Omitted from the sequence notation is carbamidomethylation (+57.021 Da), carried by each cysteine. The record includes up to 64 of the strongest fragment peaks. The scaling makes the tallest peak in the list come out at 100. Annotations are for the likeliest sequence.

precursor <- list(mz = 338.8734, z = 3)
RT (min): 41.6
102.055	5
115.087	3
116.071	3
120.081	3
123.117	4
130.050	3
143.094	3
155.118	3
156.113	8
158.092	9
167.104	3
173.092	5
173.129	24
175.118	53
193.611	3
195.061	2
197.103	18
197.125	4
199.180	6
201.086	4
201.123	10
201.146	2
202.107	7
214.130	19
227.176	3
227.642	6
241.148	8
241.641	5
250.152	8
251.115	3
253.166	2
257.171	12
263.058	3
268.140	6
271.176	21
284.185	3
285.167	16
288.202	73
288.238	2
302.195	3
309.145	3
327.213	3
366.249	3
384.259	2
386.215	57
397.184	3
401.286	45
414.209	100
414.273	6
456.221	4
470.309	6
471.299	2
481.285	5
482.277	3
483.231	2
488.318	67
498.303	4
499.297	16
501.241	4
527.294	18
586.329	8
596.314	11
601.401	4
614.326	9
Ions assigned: [(175.118, "y1 +R"), (288.202, "y2 +L"), (401.286, "y3 +L"), (201.146, "y3++"), (488.318, "y4 +S"), (601.401, "y5 +L"), (214.130, "b2 +GR"), (285.167, "b3 +A"), (414.209, "b4 +E"), (527.294, "b5 +L"), (614.326, "b6 +S"), (158.092, "y1-NH3"), (271.176, "y2-NH3"), (384.259, "y3-NH3"), (470.309, "y4-H2O"), (197.103, "b2-NH3"), (268.140, "b3-NH3"), (397.184, "b4-NH3"), (596.314, "b6-H2O"), (257.171, "a3"), (386.215, "a4"), (499.297, "a5"), (586.329, "a6"), (173.092, "int(AE-CO)"), (173.129, "int(LS-CO)"), (199.180, "int(LL-CO)"), (201.086, "int(AE)"), (201.123, "int(LS)"), (227.176, "int(LL)"), (102.055, "immonium E")]
Peptide: GRAELSLLR, 99%
Molecular formula: C43H79N15O13; Bonds covered: 7 of 8; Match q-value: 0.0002; Protein's organism: Mus musculus; Residues whose order the peaks leave open: G1-R2

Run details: Species sampled: Mus musculus. Experimental condition: material: tibialis anterior muscle (pooled); extract: diGly (K-ε-GG) ubiquitin remnant peptide enrichment. Digestion was done with trypsin. Fragmentation: HCD; instrument: Orbitrap Fusion Lumos.